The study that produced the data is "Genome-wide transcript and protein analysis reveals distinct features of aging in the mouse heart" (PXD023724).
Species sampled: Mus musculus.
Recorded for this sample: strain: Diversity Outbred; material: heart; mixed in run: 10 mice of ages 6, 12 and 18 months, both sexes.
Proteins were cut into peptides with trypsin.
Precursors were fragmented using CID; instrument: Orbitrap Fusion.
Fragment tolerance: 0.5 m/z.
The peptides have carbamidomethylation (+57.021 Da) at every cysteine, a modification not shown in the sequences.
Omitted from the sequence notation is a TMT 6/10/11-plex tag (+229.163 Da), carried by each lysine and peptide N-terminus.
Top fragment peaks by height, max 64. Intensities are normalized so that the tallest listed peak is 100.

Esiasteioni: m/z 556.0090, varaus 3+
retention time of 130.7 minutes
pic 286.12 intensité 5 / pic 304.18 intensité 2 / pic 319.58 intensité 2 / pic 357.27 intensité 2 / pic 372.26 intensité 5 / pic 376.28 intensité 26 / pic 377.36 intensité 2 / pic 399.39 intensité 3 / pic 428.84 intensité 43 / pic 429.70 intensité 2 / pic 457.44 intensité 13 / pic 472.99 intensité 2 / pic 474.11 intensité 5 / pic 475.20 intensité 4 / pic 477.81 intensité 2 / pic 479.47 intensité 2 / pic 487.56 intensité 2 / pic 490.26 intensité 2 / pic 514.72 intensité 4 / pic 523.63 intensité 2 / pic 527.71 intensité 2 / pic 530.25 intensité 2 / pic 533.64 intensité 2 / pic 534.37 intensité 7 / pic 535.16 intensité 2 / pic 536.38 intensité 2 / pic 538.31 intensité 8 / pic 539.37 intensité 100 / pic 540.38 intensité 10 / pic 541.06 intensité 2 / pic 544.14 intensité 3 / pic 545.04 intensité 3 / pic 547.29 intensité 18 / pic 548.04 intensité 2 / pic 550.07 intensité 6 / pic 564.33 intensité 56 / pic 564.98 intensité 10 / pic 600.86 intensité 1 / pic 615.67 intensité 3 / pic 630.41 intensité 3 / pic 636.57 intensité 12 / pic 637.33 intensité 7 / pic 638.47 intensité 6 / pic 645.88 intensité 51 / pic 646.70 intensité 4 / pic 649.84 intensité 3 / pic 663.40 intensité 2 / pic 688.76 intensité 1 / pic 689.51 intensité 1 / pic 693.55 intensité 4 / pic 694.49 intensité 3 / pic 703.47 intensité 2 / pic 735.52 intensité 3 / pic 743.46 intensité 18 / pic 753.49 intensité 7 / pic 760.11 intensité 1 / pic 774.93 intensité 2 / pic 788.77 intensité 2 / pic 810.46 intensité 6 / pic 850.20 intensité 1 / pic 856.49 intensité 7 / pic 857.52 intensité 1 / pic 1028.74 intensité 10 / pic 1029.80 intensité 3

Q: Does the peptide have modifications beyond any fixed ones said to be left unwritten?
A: No reportable modification.

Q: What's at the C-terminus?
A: Lysine, K.

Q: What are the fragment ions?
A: 376.28 y1 +K | 539.37 y2 +Y | 753.49 y4 +DV | 810.46 y5 +G | 630.41 b4 | 743.46 b5 +L | 372.26 b5^2+ | 856.49 b6 +I | 428.84 b6^2+ | 457.44 b7^2+ +G | 1028.74 b8 +D | 564.33 b9^2+ +V | 645.88 b10^2+ +Y | 735.52 y4-H2O | 377.36 y1 isotope | 540.38 y2 isotope | 857.52 b6 isotope | 1029.80 b8 isotope

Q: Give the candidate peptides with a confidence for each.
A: STLVLIGDVYK (0.99)

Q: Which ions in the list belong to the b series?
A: b4, b5, b6, b7, b8, b9 and b10.